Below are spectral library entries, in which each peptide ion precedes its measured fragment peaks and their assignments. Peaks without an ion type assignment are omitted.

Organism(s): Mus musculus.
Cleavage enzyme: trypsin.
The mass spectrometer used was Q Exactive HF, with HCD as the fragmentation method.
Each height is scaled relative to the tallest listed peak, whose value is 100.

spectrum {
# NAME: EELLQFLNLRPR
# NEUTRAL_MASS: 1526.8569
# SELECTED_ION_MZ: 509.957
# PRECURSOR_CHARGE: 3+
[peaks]
120.081=44 (imm(F))
175.118=23 (y1)
199.180=27 (int LL-28)
227.174=7 (int LL)
228.133=9 (int LN)
231.094=41 (a2)
233.163=15 (int FL-28)
241.080=30 (b2-18)
242.149=19 (int LQ)
248.137=12 (int QF-28)
255.144=8 (y2-17)
259.090=38 (b2)
261.157=7 (int FL)
272.170=32 (y2)
276.132=3 (int QF)
328.200=7 (y5^2+)
354.164=18 (b3-18)
355.231=7 (int LLQ)
372.180=4 (b3)
384.744=17 (y6^2+)
389.213=3 (int LQF)
411.243=10 (y3-17)
458.278=76 (y7^2+)
513.796=39 (y8-17^2+)
522.306=100 (y8^2+)
524.329=8 (y4-17)
570.340=3 (y9-17^2+)
578.849=67 (y9^2+)
635.390=35 (y10^2+)
638.370=24 (y5-17)
655.395=11 (y5)
751.448=16 (y6-17)
768.478=13 (y6)
898.520=18 (y7-17)
915.543=11 (y7)
}
Chance of being right: 0.99

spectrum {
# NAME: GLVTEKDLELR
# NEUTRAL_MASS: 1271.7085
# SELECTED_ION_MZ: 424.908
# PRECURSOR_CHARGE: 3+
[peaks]
143.117=100 (a2)
158.092=10 (y1-17)
171.112=22 (b2)
173.127=11 (int VT-28)
175.118=47 (y1)
183.112=27 (int VT-18)
201.123=17 (int VT)
203.102=31 (int TE-28)
231.096=9 (int TE)
240.133=17 (int EK-18)
258.143=11 (int EK)
271.176=6 (y2-17)
288.202=42 (y2)
378.715=6 (y6-17^2+)
387.228=18 (y6^2+)
417.244=11 (y3)
442.746=8 (y7-18^2+)
474.218=4 (int TEKD)
502.272=14 (y8^2+)
530.328=31 (y4)
551.806=6 (y9^2+)
645.354=54 (y5)
773.451=35 (y6)
902.488=21 (y7)
1003.534=7 (y8)
}
Chance of being right: 0.99